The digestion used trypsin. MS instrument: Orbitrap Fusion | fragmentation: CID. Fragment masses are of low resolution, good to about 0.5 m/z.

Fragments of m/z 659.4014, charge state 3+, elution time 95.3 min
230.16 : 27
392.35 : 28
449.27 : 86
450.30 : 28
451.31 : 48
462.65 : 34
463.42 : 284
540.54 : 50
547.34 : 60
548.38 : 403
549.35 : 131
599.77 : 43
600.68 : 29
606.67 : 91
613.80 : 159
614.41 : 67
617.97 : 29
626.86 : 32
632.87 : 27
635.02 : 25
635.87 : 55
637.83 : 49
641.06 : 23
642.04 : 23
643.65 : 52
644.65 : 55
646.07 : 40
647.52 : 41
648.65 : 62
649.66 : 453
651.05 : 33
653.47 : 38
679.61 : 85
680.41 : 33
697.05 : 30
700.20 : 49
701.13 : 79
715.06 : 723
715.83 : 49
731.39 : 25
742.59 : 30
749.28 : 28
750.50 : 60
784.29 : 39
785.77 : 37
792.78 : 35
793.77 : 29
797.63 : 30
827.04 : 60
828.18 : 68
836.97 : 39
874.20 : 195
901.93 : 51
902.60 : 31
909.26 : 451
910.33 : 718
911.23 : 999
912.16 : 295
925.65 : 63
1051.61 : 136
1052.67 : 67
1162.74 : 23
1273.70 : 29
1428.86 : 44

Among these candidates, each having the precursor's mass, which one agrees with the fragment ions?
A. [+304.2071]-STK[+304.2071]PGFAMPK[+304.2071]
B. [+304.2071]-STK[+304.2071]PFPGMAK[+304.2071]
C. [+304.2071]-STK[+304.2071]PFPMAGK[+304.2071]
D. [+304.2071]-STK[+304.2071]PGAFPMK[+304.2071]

Chosen: A ([+304.2071]-STK[+304.2071]PGFAMPK[+304.2071]). Compare the matched b and y ions: 16 for A, 8 for B, 7 for C and 11 for D.

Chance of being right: 0.99
What each peak is: 451.31 -> y1; 548.38 -> y2; 679.61 -> y3; 750.50 -> y4; 449.27 -> y5++; 1051.61 -> y7; 742.59 -> y8++; 392.35 -> b1; 925.65 -> b3; 463.42 -> b3++; 540.54 -> b5++; 613.80 -> b6++; 649.66 -> b7++; 1428.86 -> b8; 715.06 -> b8++; 549.35 -> y2 isotope; 1052.67 -> y7 isotope